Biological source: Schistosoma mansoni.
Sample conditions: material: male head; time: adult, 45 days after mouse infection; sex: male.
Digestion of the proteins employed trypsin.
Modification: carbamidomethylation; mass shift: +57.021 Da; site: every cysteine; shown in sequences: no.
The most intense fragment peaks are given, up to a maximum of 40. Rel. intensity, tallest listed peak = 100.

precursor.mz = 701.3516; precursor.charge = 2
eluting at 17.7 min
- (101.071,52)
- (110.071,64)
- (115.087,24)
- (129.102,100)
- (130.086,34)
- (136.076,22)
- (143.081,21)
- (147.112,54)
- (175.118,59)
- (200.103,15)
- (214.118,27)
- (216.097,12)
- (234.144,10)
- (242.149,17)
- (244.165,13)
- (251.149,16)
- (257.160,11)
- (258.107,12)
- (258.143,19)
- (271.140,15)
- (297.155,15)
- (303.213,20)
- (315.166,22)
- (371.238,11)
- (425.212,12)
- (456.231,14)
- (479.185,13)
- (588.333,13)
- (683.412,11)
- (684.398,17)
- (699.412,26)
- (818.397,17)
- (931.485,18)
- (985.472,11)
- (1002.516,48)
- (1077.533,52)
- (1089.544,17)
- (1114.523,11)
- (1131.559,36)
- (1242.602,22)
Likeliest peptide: AAQEAIEREEQK
Certainty: very high
Chemical formula: C57H96N18O23
Calculated monoisotopic mass: 1400.6896 Da
Precursor mass error: -0.7 ppm
Explained intensity: 48%
Bond coverage: 6 of 11
Order not fixed by the main ion series: E7-Q11
Fragment matches:
* 101.071 = immonium Q
* 115.087 = a2
* 129.102 = y1-H2O
* 130.086 = y1-NH3
* 143.081 = b2
* 147.112 = y1
* 257.160 = y2-H2O
* 258.143 = y2-NH3
* 271.140 = b3
* 818.397 = y6
* 931.485 = y7
* 1002.516 = y8
* 1114.523 = y9-NH3
* 1131.559 = y9
* 1242.602 = y10-NH3